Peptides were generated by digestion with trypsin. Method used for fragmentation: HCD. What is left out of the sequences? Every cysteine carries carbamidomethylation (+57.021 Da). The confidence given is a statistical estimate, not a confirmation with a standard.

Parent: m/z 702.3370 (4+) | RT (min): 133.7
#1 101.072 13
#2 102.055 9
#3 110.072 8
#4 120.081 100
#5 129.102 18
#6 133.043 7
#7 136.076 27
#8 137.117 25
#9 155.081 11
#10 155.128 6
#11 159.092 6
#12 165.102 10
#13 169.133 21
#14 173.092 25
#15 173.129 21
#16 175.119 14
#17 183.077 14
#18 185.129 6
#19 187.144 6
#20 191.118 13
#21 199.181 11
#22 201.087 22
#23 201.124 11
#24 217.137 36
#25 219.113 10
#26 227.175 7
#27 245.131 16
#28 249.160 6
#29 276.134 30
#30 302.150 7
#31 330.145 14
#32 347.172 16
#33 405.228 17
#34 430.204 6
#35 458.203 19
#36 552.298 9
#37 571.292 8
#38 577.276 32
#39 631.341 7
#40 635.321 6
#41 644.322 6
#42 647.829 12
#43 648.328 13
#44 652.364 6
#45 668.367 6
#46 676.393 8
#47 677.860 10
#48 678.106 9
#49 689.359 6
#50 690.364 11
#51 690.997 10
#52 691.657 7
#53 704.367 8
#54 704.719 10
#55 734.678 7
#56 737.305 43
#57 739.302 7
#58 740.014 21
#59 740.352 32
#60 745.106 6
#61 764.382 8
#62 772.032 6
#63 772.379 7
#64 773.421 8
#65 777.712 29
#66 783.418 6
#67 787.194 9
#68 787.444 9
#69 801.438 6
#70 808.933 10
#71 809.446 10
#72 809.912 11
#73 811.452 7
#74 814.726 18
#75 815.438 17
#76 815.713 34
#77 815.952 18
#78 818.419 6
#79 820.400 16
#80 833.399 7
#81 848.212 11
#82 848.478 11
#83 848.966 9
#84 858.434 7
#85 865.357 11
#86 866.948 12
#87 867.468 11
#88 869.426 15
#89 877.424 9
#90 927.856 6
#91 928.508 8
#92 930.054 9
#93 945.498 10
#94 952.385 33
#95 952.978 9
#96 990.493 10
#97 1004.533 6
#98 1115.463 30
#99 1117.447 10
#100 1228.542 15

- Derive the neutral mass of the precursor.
  2805.319 Da, i.e. (m/z − 1.00728) × 4.

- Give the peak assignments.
  175.119 y1 +R, 405.228 y3 +VM, 577.276 y5 +GD, 737.305 y6 +C, 865.357 y7 +Q, 952.385 y8 +S, 1115.463 y9 +Y, 1228.542 y10 +L, 690.997 y18+++, 740.014 y19+++ +F, 777.712 y20+++ +L, 820.400 y21+++ +Q, 869.426 y22+++ +F, 201.087 b2 +EA, 183.077 b2-H2O, 330.145 b3-H2O, 458.203 b4-H2O, 571.292 b5-H2O, 102.055 a1, 173.092 a2, 347.172 int(AFQ), 430.204 int(DRTG), 101.072 immonium Q, 120.081 immonium F, 133.043 immonium C(cam), 136.076 immonium Y, 740.352 y19+++ iso1

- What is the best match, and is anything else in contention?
  - EAFQLFDRTGDGKILYSQCGDVMR	0.99

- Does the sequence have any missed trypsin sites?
  It contains 2, located after R8 and K13.

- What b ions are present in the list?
  b2.

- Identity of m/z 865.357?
  The annotation at m/z 865.357 is y7, which stands for the last 7 residues (QCGDVMR), charge 1+.